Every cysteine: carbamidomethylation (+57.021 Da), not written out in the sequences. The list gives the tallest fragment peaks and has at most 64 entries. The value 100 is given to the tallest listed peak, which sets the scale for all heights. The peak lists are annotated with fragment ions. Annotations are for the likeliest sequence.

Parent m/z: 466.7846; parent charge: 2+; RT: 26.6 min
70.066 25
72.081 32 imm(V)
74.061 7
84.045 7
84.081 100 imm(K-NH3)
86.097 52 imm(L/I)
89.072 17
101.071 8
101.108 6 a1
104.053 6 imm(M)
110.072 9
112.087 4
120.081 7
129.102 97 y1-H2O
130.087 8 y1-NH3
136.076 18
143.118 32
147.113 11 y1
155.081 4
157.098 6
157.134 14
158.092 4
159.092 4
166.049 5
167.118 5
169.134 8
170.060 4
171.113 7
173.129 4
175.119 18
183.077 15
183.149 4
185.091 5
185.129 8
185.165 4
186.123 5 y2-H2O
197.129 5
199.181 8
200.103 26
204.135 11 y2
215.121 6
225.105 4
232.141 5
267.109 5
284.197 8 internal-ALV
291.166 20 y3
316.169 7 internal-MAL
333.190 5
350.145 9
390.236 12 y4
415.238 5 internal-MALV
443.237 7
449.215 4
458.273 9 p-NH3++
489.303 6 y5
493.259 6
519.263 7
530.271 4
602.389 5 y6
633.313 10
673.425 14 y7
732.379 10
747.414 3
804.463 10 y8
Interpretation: KMALVVSGK, very strong, 99%
Mods: none | Theoretical neutral mass: 931.5525 Da | Intensity explained: 53% | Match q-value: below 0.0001 | Protein match: CoA ester lyase (OGH68_31135, A0ABY6IEN8) | Location: 296-304 | Protein's organism: Streptomyces peucetius | Observed mass: 931.555 Da | Order not fixed by the main ion series: none

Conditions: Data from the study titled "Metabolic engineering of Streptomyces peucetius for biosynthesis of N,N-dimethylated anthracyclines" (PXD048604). organism=Streptomyces peucetius subsp. caesius. Digest: trypsin. The mass spectrometer used was Q Exactive HF, with HCD as the fragmentation method.